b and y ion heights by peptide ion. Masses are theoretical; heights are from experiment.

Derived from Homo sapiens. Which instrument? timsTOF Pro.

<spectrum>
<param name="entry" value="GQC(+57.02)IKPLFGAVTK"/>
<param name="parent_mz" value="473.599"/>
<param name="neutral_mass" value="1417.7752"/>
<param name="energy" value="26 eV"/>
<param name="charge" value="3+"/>
<peak_list>
  <peak productMz="346.118" y="526" ann="b3"/>
  <peak productMz="347.229" y="536" ann="y3"/>
  <peak productMz="475.287" y="567" ann="y5"/>
  <peak productMz="480.797" y="552" ann="y9++"/>
  <peak productMz="537.340" y="392" ann="y10++"/>
  <peak productMz="617.355" y="665" ann="y11++"/>
  <peak productMz="622.356" y="294" ann="y6"/>
  <peak productMz="684.350" y="613" ann="b6"/>
  <peak productMz="735.440" y="495" ann="y7"/>
  <peak productMz="797.434" y="629" ann="b7"/>
  <peak productMz="832.493" y="1000" ann="y8"/>
  <peak productMz="960.588" y="52" ann="y9"/>
</peak_list>
</spectrum>

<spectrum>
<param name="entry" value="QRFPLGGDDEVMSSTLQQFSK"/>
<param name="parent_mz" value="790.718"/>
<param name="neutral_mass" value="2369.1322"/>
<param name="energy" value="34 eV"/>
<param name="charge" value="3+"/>
<peak_list>
  <peak productMz="381.213" y="807" ann="y3"/>
  <peak productMz="493.738" y="858" ann="b9++"/>
  <peak productMz="509.272" y="452" ann="y4"/>
  <peak productMz="513.267" y="793" ann="y9++"/>
  <peak productMz="558.259" y="84" ann="b10++"/>
  <peak productMz="578.787" y="787" ann="y10++"/>
  <peak productMz="607.794" y="716" ann="b11++"/>
  <peak productMz="637.330" y="1000" ann="y5"/>
  <peak productMz="642.372" y="439" ann="b5"/>
  <peak productMz="673.314" y="703" ann="b12++"/>
  <peak productMz="699.394" y="342" ann="b6"/>
  <peak productMz="716.830" y="819" ann="b13++"/>
  <peak productMz="750.414" y="394" ann="y6"/>
  <peak productMz="756.415" y="536" ann="b7"/>
  <peak productMz="760.346" y="613" ann="b14++"/>
  <peak productMz="836.380" y="665" ann="y15++"/>
  <peak productMz="851.462" y="58" ann="y7"/>
  <peak productMz="938.494" y="581" ann="y8"/>
  <peak productMz="969.959" y="542" ann="y18++"/>
  <peak productMz="986.469" y="258" ann="b9"/>
  <peak productMz="995.470" y="297" ann="b18++"/>
  <peak productMz="1025.526" y="368" ann="y9"/>
  <peak productMz="1115.512" y="613" ann="b10"/>
  <peak productMz="1156.567" y="258" ann="y10"/>
  <peak productMz="1214.580" y="65" ann="b11"/>
  <peak productMz="1255.635" y="206" ann="y11"/>
</peak_list>
</spectrum>

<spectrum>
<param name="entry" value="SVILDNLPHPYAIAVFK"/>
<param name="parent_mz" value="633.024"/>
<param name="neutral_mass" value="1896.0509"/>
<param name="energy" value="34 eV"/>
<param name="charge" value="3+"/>
<peak_list>
  <peak productMz="294.181" y="653" ann="y2"/>
  <peak productMz="393.250" y="425" ann="y3"/>
  <peak productMz="523.295" y="646" ann="y9++"/>
  <peak productMz="571.821" y="725" ann="y10++"/>
  <peak productMz="577.371" y="712" ann="y5"/>
  <peak productMz="628.364" y="455" ann="y11++"/>
  <peak productMz="648.408" y="311" ann="y6"/>
  <peak productMz="685.385" y="629" ann="y12++"/>
  <peak productMz="742.898" y="1000" ann="y13++"/>
  <peak productMz="799.440" y="767" ann="y14++"/>
  <peak productMz="855.983" y="497" ann="y15++"/>
  <peak productMz="908.524" y="964" ann="y8"/>
  <peak productMz="989.541" y="317" ann="b9"/>
  <peak productMz="1045.583" y="575" ann="y9"/>
  <peak productMz="1142.636" y="401" ann="y10"/>
  <peak productMz="1484.790" y="383" ann="y13"/>
</peak_list>
</spectrum>

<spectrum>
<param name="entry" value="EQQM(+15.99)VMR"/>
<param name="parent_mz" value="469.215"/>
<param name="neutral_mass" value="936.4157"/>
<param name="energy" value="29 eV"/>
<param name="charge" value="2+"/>
<peak_list>
  <peak productMz="306.159" y="765" ann="y2"/>
  <peak productMz="405.228" y="603" ann="y3"/>
  <peak productMz="552.263" y="1000" ann="y4"/>
  <peak productMz="680.322" y="522" ann="y5"/>
  <peak productMz="808.380" y="434" ann="y6"/>
</peak_list>
</spectrum>

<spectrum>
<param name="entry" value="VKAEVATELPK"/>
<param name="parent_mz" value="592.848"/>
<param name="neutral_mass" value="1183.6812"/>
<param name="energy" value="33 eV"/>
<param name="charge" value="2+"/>
<peak_list>
  <peak productMz="244.166" y="526" ann="y2"/>
  <peak productMz="357.250" y="286" ann="y3"/>
  <peak productMz="428.250" y="526" ann="b4"/>
  <peak productMz="587.340" y="455" ann="y5"/>
  <peak productMz="658.377" y="233" ann="y6"/>
  <peak productMz="699.404" y="1000" ann="b7"/>
  <peak productMz="828.446" y="150" ann="b8"/>
  <peak productMz="1038.583" y="278" ann="b10"/>
</peak_list>
</spectrum>

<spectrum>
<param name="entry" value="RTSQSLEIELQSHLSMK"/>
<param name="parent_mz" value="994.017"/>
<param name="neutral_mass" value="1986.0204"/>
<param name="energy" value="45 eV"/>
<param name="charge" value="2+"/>
<peak_list>
  <peak productMz="365.185" y="771" ann="y3"/>
  <peak productMz="478.269" y="1000" ann="y4"/>
  <peak productMz="615.328" y="507" ann="y5"/>
  <peak productMz="702.360" y="833" ann="y6"/>
  <peak productMz="943.503" y="319" ann="y8"/>
  <peak productMz="1285.675" y="653" ann="b11"/>
</peak_list>
</spectrum>